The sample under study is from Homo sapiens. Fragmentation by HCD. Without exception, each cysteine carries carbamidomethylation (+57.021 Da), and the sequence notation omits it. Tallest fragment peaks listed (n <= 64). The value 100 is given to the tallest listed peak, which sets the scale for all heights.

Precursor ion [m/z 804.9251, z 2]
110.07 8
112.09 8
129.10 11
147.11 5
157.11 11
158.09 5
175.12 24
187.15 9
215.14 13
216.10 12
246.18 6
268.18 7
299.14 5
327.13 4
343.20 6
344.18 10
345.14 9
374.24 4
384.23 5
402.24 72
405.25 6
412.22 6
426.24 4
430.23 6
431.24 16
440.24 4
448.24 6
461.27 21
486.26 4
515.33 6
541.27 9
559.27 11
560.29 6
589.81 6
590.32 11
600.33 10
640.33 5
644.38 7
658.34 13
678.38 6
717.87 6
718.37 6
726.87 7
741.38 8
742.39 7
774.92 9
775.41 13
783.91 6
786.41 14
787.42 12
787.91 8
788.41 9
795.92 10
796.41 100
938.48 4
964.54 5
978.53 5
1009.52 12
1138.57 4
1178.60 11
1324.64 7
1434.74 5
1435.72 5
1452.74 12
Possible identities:
1. RKWEAAHVAEQQR	0.99
Modifications: none
Formula: C69H109N25O20
Calculated mass: 1607.8281 Da
Error: +4.7 ppm
Share of listed intensity explained: 45%
Bonds covered: 11 of 12
Observed mass: 1607.836 Da
Stretches of unproven order: none
Identified fragments:
parent-NH3^2+ 796.41
y1 175.12
y3 431.24
y9 1009.52
y12 1452.74
b10 1178.60
y1-H2O 157.11
b4 600.33
parent-H2O^2+ 795.92
imm H 110.07
imm R-NH3 112.09
b2-NH3 268.18
y11 1324.64
y12^2+ 726.87
b6 742.39
y12-NH3^2+ 718.37
y4 560.29
b10^2+ 589.81
b12^2+ 717.87
y12-NH3 1435.72
b12 1434.74
b8 978.53
y1-NH3 158.09
y8 938.48
b7^2+ 440.24
y10 1138.57